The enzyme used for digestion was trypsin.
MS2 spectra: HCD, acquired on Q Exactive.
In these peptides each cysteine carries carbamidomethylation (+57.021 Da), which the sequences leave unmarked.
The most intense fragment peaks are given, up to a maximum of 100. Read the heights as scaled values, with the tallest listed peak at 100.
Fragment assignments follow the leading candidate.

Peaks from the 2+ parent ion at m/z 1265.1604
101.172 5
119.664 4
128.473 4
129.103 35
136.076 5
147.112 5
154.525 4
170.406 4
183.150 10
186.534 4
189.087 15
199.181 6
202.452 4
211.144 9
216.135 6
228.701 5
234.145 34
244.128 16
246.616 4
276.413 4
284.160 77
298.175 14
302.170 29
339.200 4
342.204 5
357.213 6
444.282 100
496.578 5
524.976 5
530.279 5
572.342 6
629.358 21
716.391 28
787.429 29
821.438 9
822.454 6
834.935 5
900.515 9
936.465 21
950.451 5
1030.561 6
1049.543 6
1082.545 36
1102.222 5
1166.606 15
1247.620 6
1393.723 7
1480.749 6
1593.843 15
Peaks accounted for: y1 (147.112) | y2 (234.145) | y4 (444.282) | y6 (572.342) | y7 (629.358) | y8 (716.391) | y9 (787.429) | y10 (900.515) | y12 (1166.606) | y14 (1393.723) | y15 (1480.749) | y16 (1593.843) | b2 (189.087) | b3 (302.170) | b5 (530.279) | b7 (821.438) | b8 (936.465) | b9 (1049.543) | y1-H2O (129.103) | y2-H2O (216.135) | b3-H2O (284.160) | int. PL-CO (183.150) | int. PL (211.144) | int. DK (244.128) | int. PLS (298.175) | int. GAPL (339.200) | int. IDK (357.213) | imm(Y) (136.076)
Peptide candidates:
1) STLIDKYDLSNLHEIASGGAPLSK (high, 99%)
Error: -2.4 ppm | Matched intensity: 81% | Bond coverage: 16 of 23 | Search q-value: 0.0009 | Order not shown by the fragments: S1-T2, I4-D5, K6-Y7, N11-L12, H13-E14, G19-A20, P21-L22